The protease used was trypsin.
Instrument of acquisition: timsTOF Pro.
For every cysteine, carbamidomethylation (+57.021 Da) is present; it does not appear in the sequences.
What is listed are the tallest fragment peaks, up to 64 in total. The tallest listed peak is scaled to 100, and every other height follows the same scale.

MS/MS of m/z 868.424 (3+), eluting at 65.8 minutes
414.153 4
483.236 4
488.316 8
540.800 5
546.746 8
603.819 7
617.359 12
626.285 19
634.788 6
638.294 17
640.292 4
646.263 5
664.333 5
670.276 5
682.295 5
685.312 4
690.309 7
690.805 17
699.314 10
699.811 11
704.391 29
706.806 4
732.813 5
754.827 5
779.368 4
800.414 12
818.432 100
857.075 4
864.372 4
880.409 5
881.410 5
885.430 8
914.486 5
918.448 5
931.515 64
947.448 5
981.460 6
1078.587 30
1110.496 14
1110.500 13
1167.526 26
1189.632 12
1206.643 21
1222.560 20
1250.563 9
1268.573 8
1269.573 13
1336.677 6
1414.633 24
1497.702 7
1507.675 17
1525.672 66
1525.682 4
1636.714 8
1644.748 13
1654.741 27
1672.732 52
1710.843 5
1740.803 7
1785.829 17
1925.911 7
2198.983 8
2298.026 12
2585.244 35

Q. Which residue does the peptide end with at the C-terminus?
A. Arginine (R).

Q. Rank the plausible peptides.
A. LGEHNIDTTEGTEQFINSETVIR (confidence 99%)

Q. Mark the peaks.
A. y4 = 488.316, b10-H2O++ = 546.746, y10++ = 603.819, y5 = 617.359, b12-NH3++ = 626.285, b12++ = 634.788, b6 = 664.333, b13-H2O++ = 690.309, b13-NH3++ = 690.805, b13++ = 699.314, b13++ isotope = 699.811, y6 = 704.391, b14-NH3++ = 754.827, b7 = 779.368, y7-H2O = 800.414, y7 = 818.432, b8 = 880.409, b8 isotope = 881.410, y8-NH3 = 914.486, y8 = 931.515, b9 = 981.460, y9 = 1078.587, b10 = 1110.500, b11 = 1167.526, y10-NH3 = 1189.632, y10 = 1206.643, b12-H2O = 1250.563, b12 = 1268.573, b14-H2O = 1507.675, b14 = 1525.672, a15 = 1644.748, b15-H2O = 1654.741, b15 = 1672.732, b16 = 1785.829, b20-H2O = 2198.983, b21-H2O = 2298.026